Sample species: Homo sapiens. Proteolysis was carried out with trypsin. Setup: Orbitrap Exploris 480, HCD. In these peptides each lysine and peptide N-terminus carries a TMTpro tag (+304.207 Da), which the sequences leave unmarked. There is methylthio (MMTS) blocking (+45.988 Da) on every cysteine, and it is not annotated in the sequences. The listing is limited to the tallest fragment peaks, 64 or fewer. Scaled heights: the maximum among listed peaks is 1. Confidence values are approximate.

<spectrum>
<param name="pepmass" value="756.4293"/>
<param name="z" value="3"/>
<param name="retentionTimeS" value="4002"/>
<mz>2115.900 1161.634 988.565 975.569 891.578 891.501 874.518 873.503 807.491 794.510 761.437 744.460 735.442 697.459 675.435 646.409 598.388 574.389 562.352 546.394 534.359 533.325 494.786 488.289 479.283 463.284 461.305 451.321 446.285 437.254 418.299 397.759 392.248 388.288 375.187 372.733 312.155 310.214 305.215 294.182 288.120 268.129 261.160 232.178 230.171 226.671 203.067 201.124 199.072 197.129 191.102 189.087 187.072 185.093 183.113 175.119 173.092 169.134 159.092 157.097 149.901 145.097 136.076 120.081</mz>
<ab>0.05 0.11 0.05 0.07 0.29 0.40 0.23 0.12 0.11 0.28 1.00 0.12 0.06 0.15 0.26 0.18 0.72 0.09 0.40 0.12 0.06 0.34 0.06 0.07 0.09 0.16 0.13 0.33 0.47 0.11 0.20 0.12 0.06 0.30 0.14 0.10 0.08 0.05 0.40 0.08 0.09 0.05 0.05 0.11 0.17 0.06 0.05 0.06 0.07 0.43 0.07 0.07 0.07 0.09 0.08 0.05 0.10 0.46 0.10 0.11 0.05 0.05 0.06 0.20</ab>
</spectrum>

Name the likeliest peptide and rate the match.
#1 LDLDLTADSQPPVFK: near certain

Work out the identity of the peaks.
120.081 is F immonium, 145.097 is int(TA-28), 169.134 is int(PV-28), 173.092 is int(TA), 187.072 is int(AD), 197.129 is int(PV), 203.067 is int(DS), 288.120 is int(TAD), 294.182 is int(PPV), 305.215 is cleaved tag, 397.759 is y4^2, 418.299 is b1, 446.285 is y5^2, 451.321 is y1, 533.325 is b2, 598.388 is y2, 646.409 is b3, 697.459 is y3, 761.437 is b4, 794.510 is y4, 874.518 is b5, 975.569 is b6, 1161.634 is b8

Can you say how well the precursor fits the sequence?
The calculated m/z equals 756.4308; accordingly, the error equals -2.0 ppm.